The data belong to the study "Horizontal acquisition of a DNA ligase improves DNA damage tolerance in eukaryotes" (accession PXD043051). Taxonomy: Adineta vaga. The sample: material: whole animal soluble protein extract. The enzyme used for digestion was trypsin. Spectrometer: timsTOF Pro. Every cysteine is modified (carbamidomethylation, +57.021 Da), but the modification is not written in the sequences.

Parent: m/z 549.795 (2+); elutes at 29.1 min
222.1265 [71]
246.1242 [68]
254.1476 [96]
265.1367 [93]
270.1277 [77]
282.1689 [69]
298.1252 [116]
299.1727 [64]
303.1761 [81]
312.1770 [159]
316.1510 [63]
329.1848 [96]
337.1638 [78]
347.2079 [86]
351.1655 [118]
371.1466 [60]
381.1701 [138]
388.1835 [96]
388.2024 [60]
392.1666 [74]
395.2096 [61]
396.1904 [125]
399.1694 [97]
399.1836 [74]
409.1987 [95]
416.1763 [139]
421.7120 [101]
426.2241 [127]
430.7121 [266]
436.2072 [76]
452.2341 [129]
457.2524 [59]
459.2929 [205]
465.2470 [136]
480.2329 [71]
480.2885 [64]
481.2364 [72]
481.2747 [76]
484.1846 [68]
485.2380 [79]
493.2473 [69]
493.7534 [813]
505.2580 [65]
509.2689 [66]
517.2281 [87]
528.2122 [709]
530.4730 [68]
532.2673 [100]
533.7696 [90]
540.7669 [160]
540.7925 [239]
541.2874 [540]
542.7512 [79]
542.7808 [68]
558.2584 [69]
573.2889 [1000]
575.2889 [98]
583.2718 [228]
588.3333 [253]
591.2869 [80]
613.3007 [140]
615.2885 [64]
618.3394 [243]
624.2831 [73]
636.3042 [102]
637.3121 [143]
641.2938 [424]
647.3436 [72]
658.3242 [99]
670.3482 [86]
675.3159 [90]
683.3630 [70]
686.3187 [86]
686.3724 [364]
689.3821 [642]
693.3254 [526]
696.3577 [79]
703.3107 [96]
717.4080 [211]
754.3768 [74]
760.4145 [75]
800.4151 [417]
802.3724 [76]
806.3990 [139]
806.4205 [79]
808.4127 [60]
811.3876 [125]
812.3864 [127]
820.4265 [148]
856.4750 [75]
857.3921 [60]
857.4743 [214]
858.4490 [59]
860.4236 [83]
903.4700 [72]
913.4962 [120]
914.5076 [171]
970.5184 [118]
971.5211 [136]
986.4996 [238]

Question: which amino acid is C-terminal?
R, arginine.

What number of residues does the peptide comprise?
Peptide length = 9 residues.

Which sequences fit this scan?
#1 QGLNIFNHR (0.99)

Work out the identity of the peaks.
299.1727 [b3], 312.1770 [y2], 396.1904 [b4-NH3], 409.1987 [y3-NH3], 426.2241 [y3], 457.2524 [y7^2], 509.2689 [b5-NH3], 540.7925 [precursor-H2O^2], 573.2889 [y4], 686.3724 [y5], 800.4151 [y6], 913.4962 [y7], 970.5184 [y8], 971.5211 [y8 isotope]

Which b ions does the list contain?
b3.

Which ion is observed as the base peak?
The peak at m/z 573.2889 is assigned to y4, which represents the last 4 residues (FNHR), charge 1+.

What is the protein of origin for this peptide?
PAN2-PAN3 deadenylation complex catalytic subunit PAN2 N-terminal domain-containing protein (QVE165_LOCUS32505, A0A815FIX1, Adineta steineri), residues 99 to 107 (other genes whose proteins hold it: 2).